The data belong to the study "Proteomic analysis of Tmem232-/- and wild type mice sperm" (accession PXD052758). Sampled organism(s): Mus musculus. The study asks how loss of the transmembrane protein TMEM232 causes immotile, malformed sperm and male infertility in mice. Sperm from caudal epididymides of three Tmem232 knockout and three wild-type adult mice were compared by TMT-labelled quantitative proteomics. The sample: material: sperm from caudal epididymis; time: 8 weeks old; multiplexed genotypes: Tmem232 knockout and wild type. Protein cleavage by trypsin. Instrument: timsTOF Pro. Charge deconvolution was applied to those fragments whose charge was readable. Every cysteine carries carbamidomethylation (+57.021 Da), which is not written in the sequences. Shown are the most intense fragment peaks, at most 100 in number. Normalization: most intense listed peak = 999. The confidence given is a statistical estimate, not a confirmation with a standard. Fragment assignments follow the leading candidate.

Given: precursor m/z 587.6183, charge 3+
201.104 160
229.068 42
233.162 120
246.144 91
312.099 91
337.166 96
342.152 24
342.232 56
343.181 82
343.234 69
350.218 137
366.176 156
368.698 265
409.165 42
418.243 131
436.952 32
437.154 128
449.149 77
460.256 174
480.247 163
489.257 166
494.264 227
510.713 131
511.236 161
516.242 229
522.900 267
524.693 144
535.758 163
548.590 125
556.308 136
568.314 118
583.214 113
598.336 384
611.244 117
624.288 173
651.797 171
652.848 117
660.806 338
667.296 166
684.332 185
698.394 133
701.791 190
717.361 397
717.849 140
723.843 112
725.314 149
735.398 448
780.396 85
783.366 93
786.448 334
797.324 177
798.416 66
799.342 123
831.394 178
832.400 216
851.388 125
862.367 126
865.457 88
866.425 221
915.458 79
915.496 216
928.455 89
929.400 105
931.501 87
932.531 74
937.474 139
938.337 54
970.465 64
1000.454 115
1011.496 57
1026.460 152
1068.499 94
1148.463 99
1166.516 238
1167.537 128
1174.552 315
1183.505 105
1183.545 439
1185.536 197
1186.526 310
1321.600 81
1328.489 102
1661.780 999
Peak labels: y(4) at 598.336 | y(5) +H at 735.398 | y(7) +AM at 937.474 | y(9) +N(+0.98)M at 1183.545 | y(10)^2 +H at 660.806 | y(13) +PMI at 1661.780 | y(13)^2 at 831.394 | b(9) at 1026.460 | y(3)-NH3 at 418.243 | y(9)-NH3 at 1166.516 | int. IHN(+0.98) at 366.176 | int. PMIHN(+0.98)M at 725.314
Peptide call: VPMIHN(+0.98)MAMHYLFR (prob. 98%)
Modifications: deamidation on N6; Monoisotopic mass: 1759.8361 Da; Precursor mass error: -1.7 ppm; Explained intensity: 28%; Bonds covered: 6 of 13; Neutral mass: 1759.833 Da; Residues the ladder does not order: P2-I4, N6-M7, A8-M9, Y11-R14